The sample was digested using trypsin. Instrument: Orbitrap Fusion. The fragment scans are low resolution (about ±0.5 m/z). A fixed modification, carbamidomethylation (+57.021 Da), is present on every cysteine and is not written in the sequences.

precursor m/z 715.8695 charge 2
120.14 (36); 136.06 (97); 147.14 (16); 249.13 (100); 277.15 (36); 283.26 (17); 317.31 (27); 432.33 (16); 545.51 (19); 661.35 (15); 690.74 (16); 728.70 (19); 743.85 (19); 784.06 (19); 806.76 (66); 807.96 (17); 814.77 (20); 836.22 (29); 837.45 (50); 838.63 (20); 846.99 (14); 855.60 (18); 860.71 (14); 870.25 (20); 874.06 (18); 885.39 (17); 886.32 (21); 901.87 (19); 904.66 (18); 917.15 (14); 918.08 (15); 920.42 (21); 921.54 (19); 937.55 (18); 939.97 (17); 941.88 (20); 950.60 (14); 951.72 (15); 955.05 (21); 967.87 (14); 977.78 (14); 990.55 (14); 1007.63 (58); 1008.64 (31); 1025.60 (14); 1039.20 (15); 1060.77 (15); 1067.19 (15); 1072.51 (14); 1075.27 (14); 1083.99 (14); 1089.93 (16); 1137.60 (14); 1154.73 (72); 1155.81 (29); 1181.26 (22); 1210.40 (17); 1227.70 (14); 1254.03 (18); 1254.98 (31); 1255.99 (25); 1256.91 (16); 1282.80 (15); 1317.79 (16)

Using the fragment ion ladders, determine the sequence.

The precursor at m/z 715.8695 with charge 2+ has a neutral mass of 1429.724 Da.

y series, C-terminal residue first, counted from water plus a proton (19.018):
y1 147.14: +128.12 = K/Q
y3 317.31: +170.17 = possibly A + V, or G + L/I (order not shown)
y4 432.33: +115.02 = D
y5 545.51: +113.18 = L/I
y7 806.76: +261.25 = possibly C(+57.02) + T, or F + N, or M(+15.99) + N (order not shown)
y8 920.42: +113.66 = N
y9 1007.63: +87.21 = S
y10 1154.73: +147.10 = F
y11 1317.79: +163.06 = Y
From: last y ion; to: whole peptide (MH+); difference: 112.94 = L/I

b ladder as read from the N-terminus, with a proton (1.007) as the base:
b2 277.15: +276.14 = possibly E + F, or E + M(+15.99), or L/I + Y (order not shown)
b? 886.32: +609.17 = a gap, left open

These steps get as far as LYFSN[261.25]LD[170.17](K/Q), leaving the gaps open. Any L could be I.

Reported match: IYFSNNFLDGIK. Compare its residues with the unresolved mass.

261.25 Da is NF, whose residues add up to 261.111.
170.17 Da is GI, whose residues add up to 170.106.
The peptide's calculated mass is 1429.724 Da.

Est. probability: 99%
Peak assignments:
120.14 F immonium
136.06 Y immonium
147.14 y1
249.13 a2
277.15 b2
317.31 y3
432.33 y4
545.51 y5
806.76 y7
886.32 b7
920.42 y8
990.55 y9-NH3
1007.63 y9
1008.64 y9+i
1137.60 y10-NH3
1154.73 y10
1155.81 y10+i
1317.79 y11